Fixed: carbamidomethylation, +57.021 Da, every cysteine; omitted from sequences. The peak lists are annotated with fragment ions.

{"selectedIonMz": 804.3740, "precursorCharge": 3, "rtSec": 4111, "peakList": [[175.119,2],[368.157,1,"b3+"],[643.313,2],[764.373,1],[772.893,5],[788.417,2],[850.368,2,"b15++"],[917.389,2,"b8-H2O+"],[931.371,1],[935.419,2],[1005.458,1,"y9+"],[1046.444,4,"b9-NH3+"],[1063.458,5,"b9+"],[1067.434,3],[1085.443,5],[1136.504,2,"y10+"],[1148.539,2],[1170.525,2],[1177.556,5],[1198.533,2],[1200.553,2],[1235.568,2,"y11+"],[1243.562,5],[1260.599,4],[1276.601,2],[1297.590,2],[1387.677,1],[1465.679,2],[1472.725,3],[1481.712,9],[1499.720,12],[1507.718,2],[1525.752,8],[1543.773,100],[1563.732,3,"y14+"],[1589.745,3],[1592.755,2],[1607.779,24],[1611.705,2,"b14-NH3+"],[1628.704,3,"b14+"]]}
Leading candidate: TEHTQNHSQIVMAEAMTYAVK plus a sodium ion in place of a proton (+21.982 Da), site not determined
Match probability: 40%
Close rivals: none
Observed mass: 2410.100 Da

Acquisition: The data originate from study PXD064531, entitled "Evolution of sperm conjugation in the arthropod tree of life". Protease for the digest: trypsin. Source instrument: Orbitrap Fusion Lumos.